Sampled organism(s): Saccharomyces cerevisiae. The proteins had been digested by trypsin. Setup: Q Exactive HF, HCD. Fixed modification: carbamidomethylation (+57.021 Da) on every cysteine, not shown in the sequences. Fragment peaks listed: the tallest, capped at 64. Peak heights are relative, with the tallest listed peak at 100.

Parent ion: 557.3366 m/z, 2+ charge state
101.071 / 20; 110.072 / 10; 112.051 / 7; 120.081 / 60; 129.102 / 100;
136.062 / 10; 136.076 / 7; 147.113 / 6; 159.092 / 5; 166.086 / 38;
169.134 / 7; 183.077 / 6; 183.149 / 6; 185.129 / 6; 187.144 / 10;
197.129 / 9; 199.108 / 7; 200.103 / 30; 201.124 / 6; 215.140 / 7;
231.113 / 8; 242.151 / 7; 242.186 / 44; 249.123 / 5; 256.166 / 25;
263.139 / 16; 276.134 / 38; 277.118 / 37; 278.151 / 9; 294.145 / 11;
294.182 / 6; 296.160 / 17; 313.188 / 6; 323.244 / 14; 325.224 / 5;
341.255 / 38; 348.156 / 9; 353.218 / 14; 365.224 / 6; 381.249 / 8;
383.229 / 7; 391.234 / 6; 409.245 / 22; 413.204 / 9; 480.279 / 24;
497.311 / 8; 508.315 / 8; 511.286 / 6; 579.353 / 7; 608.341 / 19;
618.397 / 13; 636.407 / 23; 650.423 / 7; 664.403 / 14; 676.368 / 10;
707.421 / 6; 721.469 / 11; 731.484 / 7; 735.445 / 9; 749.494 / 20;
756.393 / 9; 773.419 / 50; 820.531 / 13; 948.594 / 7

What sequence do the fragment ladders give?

The precursor sits at m/z 557.3366 with charge 2+, so the neutral mass is 1112.659 Da.

Start at 19.018 (water plus a proton) and follow the y series from the C-terminus:
y1 166.086: +147.068 = F
y2 294.145: +128.059 = Q
y ion 676.368: +382.223 = a gap, not read here
y ion 773.419: +97.051 = P
From the last y ion to the intact peptide (MH+): 340.25 = a gap, not read here

b ladder as read from the N-terminus, with a proton (1.007) as the base:
b2 242.186: +241.179 = a gap that may be K + L/I (this step gives no order)
b3 341.255: +99.069 = V
b ion 636.407: +295.152 = a gap, not read here
b ion 749.494: +113.087 = L/I
b ion 820.531: +71.037 = A
b ion 948.594: +128.063 = Q
What remains between the final b ion and the whole peptide (MH+, less water)? 147.06 = F

From b 636.407, y 676.368 and the neutral mass: 198.10 = a gap that may be P + T (this step gives no order)

Combined: [241.179 Da]VP[198.10 Da]LAQF. These steps give only the mass of each gap. L is written for L/I.

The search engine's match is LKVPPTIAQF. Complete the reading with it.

The gap of 241.179 is LK, calculated 241.179.
The gap of 198.10 is PT, calculated 198.100.
Total: 1112.659 Da calculated, 1112.659 Da from the precursor.

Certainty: 99%
What each peak is: 166.086 y1; 294.145 y2; 676.368 y6; 773.419 y7; 242.186 b2; 341.255 b3; 636.407 b6; 749.494 b7; 820.531 b8; 948.594 b9; 276.134 y2-H2O; 277.118 y2-NH3; 348.156 y3-NH3; 756.393 y7-NH3; 323.244 b3-H2O; 618.397 b6-H2O; 731.484 b7-H2O; 169.134 VP-CO internal; 185.129 IA internal; 187.144 TI-CO internal; 197.129 VP internal; 199.108 PT internal; 200.103 AQ internal; 215.140 TI internal; 278.151 PPT-H2O internal; 294.182 VPP internal; 296.160 PPT internal; 313.188 IAQ internal; 325.224 KVP internal; 383.229 PTIA internal; 409.245 PPTI internal; 480.279 PPTIA internal; 511.286 PTIAQ internal; 608.341 PPTIAQ internal; 101.071 imm Q; 120.081 imm F